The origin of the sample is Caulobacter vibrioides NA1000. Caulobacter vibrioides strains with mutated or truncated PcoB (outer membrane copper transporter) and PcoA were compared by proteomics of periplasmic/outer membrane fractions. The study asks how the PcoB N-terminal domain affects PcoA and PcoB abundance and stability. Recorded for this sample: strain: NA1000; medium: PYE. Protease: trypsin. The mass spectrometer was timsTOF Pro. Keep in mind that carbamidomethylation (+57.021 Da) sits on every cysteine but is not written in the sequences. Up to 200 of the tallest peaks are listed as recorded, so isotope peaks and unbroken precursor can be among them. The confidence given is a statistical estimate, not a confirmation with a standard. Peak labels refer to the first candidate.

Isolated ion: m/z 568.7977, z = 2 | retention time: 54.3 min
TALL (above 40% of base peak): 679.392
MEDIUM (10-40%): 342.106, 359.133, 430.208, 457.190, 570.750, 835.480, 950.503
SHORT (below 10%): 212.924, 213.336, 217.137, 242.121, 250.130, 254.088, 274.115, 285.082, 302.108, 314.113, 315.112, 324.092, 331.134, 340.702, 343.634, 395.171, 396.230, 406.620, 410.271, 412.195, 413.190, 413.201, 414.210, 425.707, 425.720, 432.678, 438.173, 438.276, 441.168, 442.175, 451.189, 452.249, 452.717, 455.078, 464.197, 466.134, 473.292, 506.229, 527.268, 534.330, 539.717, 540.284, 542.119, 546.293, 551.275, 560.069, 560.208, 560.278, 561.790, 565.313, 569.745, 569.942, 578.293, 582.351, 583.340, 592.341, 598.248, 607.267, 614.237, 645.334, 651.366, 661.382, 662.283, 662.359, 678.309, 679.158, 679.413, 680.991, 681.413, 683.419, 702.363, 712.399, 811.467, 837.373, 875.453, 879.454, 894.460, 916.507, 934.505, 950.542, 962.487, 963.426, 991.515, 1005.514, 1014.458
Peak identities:
582.351 y4
679.392 y5
835.480 y7
950.503 y8
302.108 b2
359.133 b3
962.487 b8
565.313 y4-NH3
662.359 y5-NH3
274.115 a2
331.134 a3
560.278 prec-NH3^2
Putative IDs:
1) WDGVPFFLR (99%)
Modified residues: none; Chemical formula: C57H77N13O12; Calculated monoisotopic mass: 1135.5815 Da; Mass error: -0.5 ppm; Share of listed intensity explained: 42%; Species: Caulobacter vibrioides; Observed mass: 1135.581 Da